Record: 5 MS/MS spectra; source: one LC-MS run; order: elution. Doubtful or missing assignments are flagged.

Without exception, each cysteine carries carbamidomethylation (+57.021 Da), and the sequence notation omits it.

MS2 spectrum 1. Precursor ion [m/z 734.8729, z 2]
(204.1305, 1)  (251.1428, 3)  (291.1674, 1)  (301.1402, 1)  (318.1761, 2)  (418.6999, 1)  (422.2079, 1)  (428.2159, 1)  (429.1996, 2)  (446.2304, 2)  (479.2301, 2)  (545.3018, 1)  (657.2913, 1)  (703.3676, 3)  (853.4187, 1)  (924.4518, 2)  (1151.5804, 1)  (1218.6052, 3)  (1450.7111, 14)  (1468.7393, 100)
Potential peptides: {"HLGNGSSISAVQNGK": "fairly high"}
Peak annotations:
1468.7393 p
1218.6052 y13
703.3676 y7
446.2304 y4
924.4518 b10
479.2301 b5
318.1761 y3
418.6999 b9-17^2+
204.1305 y2
1151.5804 b12
545.3018 y5
853.4187 b9
422.2079 b4

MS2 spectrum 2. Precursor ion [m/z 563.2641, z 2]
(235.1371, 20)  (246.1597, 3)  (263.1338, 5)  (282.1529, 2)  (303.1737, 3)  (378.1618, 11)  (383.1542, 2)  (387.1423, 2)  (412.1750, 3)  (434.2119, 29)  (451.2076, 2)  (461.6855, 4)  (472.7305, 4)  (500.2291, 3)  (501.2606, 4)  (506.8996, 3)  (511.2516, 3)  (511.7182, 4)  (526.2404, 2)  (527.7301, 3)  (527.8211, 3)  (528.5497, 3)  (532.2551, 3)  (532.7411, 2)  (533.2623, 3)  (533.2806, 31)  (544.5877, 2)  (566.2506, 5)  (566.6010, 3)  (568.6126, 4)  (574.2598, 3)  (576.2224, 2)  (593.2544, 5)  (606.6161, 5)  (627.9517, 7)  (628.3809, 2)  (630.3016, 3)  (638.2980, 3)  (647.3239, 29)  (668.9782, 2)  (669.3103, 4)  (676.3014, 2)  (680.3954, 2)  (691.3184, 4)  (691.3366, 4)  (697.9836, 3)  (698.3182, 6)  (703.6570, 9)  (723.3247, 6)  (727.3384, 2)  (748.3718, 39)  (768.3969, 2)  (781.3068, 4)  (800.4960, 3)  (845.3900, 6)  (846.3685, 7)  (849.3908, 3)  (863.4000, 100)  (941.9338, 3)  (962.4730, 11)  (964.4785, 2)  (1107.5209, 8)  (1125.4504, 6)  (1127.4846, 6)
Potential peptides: {"YVDTNVMAGR": "high"}
Peak annotations:
863.4000 y8
748.3718 y7
533.2806 y5
647.3239 y6
434.2119 y4
235.1371 a2
378.1618 b3
962.4730 y9
846.3685 y8-17
845.3900 y8-18
593.2544 b5
263.1338 b2
472.7305 y9-18^2+
630.3016 y6-17
303.1737 y3
576.2224 b5-17

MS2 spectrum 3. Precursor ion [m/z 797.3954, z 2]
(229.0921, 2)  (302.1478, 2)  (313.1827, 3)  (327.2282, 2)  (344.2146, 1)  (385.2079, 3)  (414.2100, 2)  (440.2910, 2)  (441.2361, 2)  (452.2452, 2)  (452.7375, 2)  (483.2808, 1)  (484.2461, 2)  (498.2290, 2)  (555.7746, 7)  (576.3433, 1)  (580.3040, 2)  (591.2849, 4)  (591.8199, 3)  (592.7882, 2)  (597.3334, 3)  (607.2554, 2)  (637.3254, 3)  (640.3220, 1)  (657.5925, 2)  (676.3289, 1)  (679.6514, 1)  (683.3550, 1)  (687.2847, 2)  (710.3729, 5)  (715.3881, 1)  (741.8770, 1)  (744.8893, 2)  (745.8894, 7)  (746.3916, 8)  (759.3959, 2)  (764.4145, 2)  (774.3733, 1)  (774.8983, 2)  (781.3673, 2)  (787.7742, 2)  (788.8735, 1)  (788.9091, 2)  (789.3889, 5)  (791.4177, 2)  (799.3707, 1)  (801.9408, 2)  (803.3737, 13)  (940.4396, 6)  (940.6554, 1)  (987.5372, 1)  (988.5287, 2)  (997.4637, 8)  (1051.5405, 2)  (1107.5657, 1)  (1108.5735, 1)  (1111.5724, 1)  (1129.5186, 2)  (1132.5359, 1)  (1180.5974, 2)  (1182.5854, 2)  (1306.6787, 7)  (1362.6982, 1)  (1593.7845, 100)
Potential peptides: {"NGGAIALGHPVGASGCR": "fairly high"}
Peak annotations:
1593.7845 p
803.3737 y8
997.4637 y10
555.7746 y11^2+
940.4396 y9
591.2849 y12^2+
637.3254 b8-17
597.3334 b7
607.2554 y6
484.2461 b6
791.4177 b9
580.3040 b7-17
229.0921 b3
683.3550 y14^2+
788.8735 p-17^2+
987.5372 b11

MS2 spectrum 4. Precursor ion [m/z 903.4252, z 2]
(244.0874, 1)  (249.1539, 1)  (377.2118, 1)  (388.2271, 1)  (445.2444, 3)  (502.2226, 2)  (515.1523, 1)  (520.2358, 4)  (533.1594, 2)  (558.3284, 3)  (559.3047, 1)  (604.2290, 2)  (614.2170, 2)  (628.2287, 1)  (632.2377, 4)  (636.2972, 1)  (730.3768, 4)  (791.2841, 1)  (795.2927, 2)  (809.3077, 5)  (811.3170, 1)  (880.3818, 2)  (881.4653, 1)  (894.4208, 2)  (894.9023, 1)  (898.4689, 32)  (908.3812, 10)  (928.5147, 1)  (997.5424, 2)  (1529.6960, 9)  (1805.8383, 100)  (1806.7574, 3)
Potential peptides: none found

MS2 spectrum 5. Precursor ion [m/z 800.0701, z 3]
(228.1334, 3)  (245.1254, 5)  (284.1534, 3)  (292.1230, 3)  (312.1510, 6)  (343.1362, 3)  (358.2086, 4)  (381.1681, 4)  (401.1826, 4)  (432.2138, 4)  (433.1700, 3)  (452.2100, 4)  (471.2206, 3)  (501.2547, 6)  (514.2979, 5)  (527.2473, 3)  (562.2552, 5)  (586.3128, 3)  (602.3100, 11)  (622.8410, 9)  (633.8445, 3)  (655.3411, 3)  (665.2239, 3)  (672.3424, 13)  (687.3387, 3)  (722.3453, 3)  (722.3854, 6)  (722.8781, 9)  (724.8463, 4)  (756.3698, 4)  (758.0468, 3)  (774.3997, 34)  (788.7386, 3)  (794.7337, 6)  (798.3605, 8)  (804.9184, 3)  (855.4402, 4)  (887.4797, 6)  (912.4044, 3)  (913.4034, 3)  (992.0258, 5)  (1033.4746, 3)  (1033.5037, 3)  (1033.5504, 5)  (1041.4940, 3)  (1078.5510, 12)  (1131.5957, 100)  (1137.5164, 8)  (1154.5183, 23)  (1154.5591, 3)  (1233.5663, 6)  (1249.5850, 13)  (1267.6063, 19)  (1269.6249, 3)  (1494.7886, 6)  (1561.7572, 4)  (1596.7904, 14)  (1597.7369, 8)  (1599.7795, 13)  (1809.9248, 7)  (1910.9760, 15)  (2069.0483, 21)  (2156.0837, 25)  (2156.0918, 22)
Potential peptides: unassigned

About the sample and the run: Peptides were produced with trypsin as the protease.